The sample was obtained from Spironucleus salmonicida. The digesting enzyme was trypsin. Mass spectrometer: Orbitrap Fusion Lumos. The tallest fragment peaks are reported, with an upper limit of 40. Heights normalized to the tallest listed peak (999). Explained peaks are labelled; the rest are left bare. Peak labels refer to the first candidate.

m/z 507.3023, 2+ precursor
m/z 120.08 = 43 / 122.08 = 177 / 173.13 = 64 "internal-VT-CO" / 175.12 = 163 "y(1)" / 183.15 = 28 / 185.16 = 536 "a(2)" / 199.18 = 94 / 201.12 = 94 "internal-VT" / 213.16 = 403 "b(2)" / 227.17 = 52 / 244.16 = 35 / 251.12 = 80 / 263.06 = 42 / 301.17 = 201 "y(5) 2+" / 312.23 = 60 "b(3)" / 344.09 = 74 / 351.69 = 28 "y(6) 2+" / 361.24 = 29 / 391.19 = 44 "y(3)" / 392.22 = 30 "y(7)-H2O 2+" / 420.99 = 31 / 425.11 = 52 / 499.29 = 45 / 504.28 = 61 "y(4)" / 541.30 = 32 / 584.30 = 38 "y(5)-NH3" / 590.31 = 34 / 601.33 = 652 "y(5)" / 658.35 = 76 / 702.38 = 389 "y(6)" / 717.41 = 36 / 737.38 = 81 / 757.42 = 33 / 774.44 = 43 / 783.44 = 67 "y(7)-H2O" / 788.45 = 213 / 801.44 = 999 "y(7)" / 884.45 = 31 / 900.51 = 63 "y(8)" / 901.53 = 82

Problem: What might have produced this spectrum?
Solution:
#1 LVVTPLTDR (0.99)

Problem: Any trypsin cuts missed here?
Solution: None were missed.